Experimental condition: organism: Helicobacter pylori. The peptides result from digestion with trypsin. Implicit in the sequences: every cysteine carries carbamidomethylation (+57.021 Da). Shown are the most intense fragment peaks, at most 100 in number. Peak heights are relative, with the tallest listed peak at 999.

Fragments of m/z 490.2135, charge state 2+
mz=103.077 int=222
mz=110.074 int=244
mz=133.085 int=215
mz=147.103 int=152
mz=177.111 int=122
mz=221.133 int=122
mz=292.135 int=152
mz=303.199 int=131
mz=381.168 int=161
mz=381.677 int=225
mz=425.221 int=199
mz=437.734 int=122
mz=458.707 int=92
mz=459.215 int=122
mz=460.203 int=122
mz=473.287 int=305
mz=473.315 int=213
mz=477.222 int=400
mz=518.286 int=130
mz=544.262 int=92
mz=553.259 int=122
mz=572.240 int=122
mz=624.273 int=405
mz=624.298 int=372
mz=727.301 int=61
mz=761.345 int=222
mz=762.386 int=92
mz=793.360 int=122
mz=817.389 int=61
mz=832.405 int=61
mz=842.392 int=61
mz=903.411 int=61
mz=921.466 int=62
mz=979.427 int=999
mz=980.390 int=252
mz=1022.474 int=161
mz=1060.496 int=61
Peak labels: 477.222 y4, 624.298 y5, 761.345 y6, 832.405 y7, 459.215 y4-H2O, 460.203 y4-NH3, 979.427 p
Shortlist:
1. M[Oxidation]AHFACAR (0.98)
PTMs: oxidation on M1
Formula: C40H62N14O11S2
Backbone bonds with an ion: 4 of 7
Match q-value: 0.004
Stretches of unproven order: A5-R8